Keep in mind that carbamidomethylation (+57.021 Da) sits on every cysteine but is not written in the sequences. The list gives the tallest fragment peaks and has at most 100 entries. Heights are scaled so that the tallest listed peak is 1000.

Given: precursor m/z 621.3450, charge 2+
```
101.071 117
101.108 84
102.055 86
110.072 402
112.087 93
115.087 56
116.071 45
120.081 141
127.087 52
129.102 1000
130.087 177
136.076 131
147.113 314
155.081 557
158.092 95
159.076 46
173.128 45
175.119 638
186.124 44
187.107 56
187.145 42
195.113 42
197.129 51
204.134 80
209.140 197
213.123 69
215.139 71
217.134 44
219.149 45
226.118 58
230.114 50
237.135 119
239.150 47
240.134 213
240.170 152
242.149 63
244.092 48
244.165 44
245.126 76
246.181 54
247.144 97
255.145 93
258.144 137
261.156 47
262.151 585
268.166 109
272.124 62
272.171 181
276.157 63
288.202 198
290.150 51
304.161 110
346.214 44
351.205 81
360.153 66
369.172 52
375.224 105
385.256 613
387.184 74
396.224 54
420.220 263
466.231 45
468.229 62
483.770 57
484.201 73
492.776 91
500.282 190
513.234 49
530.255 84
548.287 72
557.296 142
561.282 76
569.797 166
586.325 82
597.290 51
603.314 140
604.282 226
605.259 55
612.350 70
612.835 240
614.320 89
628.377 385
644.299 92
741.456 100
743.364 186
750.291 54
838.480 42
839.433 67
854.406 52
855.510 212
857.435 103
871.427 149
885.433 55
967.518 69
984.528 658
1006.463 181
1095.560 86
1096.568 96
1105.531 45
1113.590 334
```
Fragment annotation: y1 +R 175.119, y2 +P 272.171, y3 +L 385.256, y4 +D 500.282, y5 +K 628.377, y6 +I 741.456, y7 +N 855.510, y8++ +E 492.776, y9 +E 1113.590, y9++ 557.296, b2 +KE 258.144, b3 +E 387.184, b5 +NI 614.320, b7 +KD 857.435, y1-NH3 158.092, y2-NH3 255.145, y7-NH3 838.480, y8-NH3 967.518, y8-H2O++ 483.770, y9-NH3 1096.568, y9-H2O++ 548.287, b2-H2O 240.134, b3-H2O 369.172, b4-NH3 484.201, b5-NH3 597.290, b7-H2O++ 420.220, a1 101.108, p-NH3++ 612.835, int(EN) 244.092, E immonium 102.055, R-NH3 immonium 112.087
Leading candidate: KEENIKDLPR, 99%
Elemental formula: C53H92N16O18 | Monoisotopic mass: 1240.6776 Da | Precursor mass error: -1.7 ppm | Bond coverage: 9 of 9 | Source protein: TBC1 domain family member 8B (TBC1D8B, Q0IIM8) | Residues: 977-986 | Protein's organism: Homo sapiens

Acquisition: The sample analysed here came from Homo sapiens. Experimental condition: material: liver tissue; method: LC-MS/MS, Q Exactive HF. Proteolytic enzyme: trypsin. Fragmentation by HCD.